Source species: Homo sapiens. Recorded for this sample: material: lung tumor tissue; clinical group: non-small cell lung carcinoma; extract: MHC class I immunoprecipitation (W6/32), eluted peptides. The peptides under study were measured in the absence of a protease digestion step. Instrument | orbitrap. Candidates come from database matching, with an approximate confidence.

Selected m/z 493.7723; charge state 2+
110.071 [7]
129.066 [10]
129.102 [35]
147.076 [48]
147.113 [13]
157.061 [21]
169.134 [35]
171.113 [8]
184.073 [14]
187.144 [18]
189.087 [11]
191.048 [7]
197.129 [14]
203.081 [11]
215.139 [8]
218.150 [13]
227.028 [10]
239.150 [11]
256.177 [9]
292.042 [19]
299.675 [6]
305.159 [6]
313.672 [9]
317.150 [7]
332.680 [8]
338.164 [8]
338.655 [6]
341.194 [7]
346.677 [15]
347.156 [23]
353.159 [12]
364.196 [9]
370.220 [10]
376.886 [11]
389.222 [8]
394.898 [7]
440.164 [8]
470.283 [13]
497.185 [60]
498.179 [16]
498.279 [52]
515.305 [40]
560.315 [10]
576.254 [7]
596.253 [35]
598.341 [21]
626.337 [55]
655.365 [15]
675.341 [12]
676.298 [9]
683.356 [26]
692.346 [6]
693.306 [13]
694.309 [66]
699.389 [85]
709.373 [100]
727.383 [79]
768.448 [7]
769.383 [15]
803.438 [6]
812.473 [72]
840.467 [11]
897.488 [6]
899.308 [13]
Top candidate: VRNQQTIGA (prob. 0.99)
Formula: C40H71N15O14; Mass error: -0.5 ppm; Matched intensity: 45%; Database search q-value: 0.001; Order not fixed by the main ion series: V1-R2
Interpreted peaks:
- 709.373: b6-18
- 699.389: a6
- 727.383: b6
- 812.473: a7
- 626.337: b5
- 498.279: b4
- 147.076: y2
- 598.341: a5
- 470.283: a4
- 239.150: b2-17
- 840.467: b7
- 129.066: y2-18
- 370.220: b3
- 364.196: b6^2
- 313.672: b5^2
- 256.177: b2
- 897.488: b8
- 305.159: b5-17^2